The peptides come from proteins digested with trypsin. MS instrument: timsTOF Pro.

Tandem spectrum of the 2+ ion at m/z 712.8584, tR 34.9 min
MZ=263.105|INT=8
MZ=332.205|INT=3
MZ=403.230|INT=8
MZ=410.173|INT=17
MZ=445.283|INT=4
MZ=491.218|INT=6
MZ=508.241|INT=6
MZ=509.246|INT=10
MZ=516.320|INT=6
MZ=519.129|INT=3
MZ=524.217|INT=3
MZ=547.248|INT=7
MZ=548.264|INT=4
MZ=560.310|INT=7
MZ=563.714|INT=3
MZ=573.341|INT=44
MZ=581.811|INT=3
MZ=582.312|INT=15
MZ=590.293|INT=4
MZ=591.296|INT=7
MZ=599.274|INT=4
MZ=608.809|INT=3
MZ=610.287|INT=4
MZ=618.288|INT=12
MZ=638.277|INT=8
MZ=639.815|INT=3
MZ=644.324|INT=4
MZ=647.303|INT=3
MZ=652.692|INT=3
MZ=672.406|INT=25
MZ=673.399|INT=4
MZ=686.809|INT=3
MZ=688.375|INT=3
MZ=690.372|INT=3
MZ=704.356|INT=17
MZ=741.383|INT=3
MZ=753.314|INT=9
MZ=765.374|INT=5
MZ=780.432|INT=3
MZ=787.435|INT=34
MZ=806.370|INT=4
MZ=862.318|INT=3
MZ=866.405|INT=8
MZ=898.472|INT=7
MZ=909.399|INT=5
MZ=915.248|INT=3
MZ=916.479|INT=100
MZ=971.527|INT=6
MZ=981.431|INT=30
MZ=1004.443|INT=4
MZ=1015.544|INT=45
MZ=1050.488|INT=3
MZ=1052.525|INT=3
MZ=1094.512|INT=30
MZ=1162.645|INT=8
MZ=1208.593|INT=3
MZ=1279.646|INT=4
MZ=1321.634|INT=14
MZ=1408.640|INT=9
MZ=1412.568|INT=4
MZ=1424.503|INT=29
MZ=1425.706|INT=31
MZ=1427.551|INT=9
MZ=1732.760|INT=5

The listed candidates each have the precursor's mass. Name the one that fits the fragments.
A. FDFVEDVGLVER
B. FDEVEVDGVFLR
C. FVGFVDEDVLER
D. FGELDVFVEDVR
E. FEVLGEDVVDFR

Candidate A: FDFVEDVGLVER. Tally of matched b and y ions: 14 for A, 4 for B, 2 for C, 0 for D and 0 for E.

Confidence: confident
Fragment matches: y3 = 403.230, y4 = 516.320, y5 = 573.341, y6 = 672.406, y7 = 787.435, y8 = 916.479, y9 = 1015.544, y10^2 = 581.811, b2 = 263.105, b3 = 410.173, b4 = 509.246, b5 = 638.277, b6 = 753.314, b8 = 909.399, y8-H2O = 898.472, a5 = 610.287, prec-NH3^2 = 704.356, int(DFVE) = 491.218